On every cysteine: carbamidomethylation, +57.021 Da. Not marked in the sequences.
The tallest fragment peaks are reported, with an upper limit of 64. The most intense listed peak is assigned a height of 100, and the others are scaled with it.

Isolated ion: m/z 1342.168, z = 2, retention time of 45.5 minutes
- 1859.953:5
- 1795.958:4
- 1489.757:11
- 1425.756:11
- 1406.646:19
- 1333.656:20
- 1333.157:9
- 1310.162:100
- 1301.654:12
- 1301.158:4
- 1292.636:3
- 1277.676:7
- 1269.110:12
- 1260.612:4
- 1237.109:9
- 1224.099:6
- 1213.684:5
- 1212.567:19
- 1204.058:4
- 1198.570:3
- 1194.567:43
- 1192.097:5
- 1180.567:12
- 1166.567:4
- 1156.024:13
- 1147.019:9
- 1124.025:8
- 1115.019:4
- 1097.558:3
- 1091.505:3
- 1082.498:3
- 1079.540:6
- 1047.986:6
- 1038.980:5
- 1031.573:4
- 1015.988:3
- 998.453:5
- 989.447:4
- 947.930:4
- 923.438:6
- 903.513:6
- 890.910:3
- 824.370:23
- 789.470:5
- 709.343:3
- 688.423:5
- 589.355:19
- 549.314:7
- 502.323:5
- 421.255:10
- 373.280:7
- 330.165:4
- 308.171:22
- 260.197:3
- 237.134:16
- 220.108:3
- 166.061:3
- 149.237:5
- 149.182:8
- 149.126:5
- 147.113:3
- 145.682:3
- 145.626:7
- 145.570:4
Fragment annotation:
mz,ion
147.113,y1+
260.197,y2+
373.280,y3+
502.323,y4+
589.355,y5+
688.423,y6+
789.470,y7+
903.513,y8+
1031.573,y9+
1277.676,y11+
1489.757,y13+
1859.953,y16+
1224.099,y21++
1292.636,y22++
237.134,b2+
308.171,b3+
421.255,b4+
549.314,b5+
709.343,b6+
824.370,b7+
923.438,b8+
1079.540,b9+
1194.567,b10+
1406.646,b12+
890.910,b15++
947.930,b16++
998.453,b17++
1047.986,b18++
1091.505,b19++
1156.024,b20++
1212.567,b21++
1269.110,b22++
1213.684,y11-CH4SO+
1425.756,y13-CH4SO+
1795.958,y16-CH4SO+
1192.097,y21-CH4SO++
989.447,b17-H2O++
1038.980,b18-H2O++
1082.498,b19-H2O++
1147.019,b20-H2O++
1204.058,b21-NH3++
1166.567,a10+
1310.162,precursor-CH4SO++
1333.157,precursor-H2O++
1333.656,precursor-NH3++
330.165,internal SEL
Assignment: VHAIQCDVRDPDM[Oxidation]VQNTVSELIK
Assignment confidence: very strong, 99%
PTMs: oxidation on M13
Monoisotopic mass: 2682.3105 Da
Share of listed intensity explained: 83%
Cleavages seen: 20 of 22
Protein: 2,4-dienoyl-CoA reductase [(3E)-enoyl-CoA-producing], mitochondrial (DECR1, Q16698)
Protein positions: 111-133
Taxon: Homo sapiens

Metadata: Source organism: Homo sapiens. Recorded for this sample: material: right atrium biopsy; clinical group: mitral valve regurgitation; fraction: 8. Proteins were subjected to digestion with trypsin. Note that the data were acquired on Q Exactive with HCD fragmentation.